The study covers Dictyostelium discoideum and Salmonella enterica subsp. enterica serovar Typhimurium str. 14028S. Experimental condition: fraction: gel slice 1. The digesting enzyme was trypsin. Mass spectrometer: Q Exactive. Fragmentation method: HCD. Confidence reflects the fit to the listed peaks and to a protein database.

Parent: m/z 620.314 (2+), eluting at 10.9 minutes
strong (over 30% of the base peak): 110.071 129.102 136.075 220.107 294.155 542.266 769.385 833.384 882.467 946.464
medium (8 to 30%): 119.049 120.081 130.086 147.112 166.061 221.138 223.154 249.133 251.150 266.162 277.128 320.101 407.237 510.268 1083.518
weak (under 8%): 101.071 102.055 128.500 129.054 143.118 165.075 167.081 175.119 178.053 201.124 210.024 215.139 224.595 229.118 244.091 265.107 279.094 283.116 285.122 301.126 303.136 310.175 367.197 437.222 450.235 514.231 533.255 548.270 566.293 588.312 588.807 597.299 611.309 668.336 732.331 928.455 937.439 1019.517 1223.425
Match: [+57.0215]-VHLTAFM[+15.9949]GYK
Confidence: 0.75
Peak labels: y1 = 147.112 | y2 = 310.175 | y3 = 367.197 | y4 = 514.231 | y6 = 732.331 | y7 = 833.384 | y8 = 946.464 | y9 = 1083.518 | y9²⁺ = 542.266 | b2 = 294.155 | b3 = 407.237 | y1-NH3 = 130.086 | y4-CH4SO = 450.235 | y5-CH4SO = 597.299 | y6-CH4SO = 668.336 | y7-CH4SO = 769.385 | y8-CH4SO = 882.467 | y8-H2O = 928.455 | y9-CH4SO²⁺ = 510.268 | a1 = 129.102 | a2 = 266.162 | parent-CH4SO²⁺ = 588.312 | parent-H2O²⁺ = 611.309 | int(LT) = 215.139 | int(HL-CO) = 223.154 | int(HL) = 251.150 | imm. H = 110.071 | imm. F = 120.081 | imm. Y = 136.075